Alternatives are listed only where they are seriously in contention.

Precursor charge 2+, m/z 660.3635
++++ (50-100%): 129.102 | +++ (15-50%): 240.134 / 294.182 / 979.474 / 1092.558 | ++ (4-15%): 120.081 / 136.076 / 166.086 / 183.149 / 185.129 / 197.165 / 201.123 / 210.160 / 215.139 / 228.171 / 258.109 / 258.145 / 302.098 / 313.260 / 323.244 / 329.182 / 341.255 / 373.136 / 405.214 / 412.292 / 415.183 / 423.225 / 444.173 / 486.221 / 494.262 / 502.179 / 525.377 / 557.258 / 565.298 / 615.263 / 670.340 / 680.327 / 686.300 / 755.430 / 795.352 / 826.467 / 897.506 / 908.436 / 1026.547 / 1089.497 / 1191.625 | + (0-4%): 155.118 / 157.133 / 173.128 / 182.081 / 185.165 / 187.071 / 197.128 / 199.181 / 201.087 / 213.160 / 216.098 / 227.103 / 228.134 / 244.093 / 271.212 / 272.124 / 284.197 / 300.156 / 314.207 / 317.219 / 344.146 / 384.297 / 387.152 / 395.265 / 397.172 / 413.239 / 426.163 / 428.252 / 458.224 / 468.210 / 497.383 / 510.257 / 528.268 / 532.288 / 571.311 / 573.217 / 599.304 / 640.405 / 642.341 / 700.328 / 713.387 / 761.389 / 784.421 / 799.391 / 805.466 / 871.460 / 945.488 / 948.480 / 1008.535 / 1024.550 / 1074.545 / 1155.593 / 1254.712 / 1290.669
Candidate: KVIAIDDAAEKF
Match probability: 99%
Modifications: none
Elemental formula: C60H98N14O19
Calculated monoisotopic mass: 1318.7133 Da
Matched intensity: 45%
Bonds covered: 11 of 11
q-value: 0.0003
Organism: Caenorhabditis elegans
Precursor neutral mass: 1318.712 Da
Residues whose order the peaks leave open: none
Fragment ions: 120.081 imm F; 166.086 y1; 210.160 b2-H2O; 228.171 b2; 258.109 internal-DAA; 272.124 internal-AAE; 284.197 internal-VIA; 294.182 y2; 300.156 internal-AID; 302.098 internal-DDA; 313.260 a3; 323.244 b3-H2O; 329.182 internal-AEK; 341.255 b3; 344.146 internal-IDD; 373.136 internal-DDAA; 384.297 a4; 387.152 internal-DAAE; 395.265 b4-NH3; 405.214 y3-H2O; 412.292 b4; 413.239 internal-IAID; 415.183 internal-AIDD; 423.225 y3; 494.262 y4; 497.383 a5; 525.377 b5; 565.298 y5; 640.405 b6; 680.327 y6; 755.430 b7; 795.352 y7; 826.467 b8; 897.506 b9; 908.436 y8; 979.474 y9; 1008.535 b10-H2O; 1026.547 b10; 1074.545 y10-H2O; 1092.558 y10; 1191.625 y11

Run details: Sample species: Caenorhabditis elegans. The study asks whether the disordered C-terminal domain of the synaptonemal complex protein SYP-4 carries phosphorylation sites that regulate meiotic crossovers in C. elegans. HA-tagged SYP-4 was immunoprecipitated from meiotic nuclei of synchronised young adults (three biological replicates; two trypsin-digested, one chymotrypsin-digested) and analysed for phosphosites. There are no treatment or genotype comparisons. Conditions of this sample: strain: syp-4::ha(ie29); gfp::cosa-1(meIs8); genotype: HA-tagged SYP-4, GFP-tagged COSA-1; material: meiotic nuclei from germline; time: young adult (48 hours after L1); medium: peptone-enriched nematode growth medium with E. coli OP50; treatment: bait: anti-HA antibody (SYP-4::HA); extract: anti-HA immunoprecipitation, in-gel digestion. Enzyme: chymotrypsin.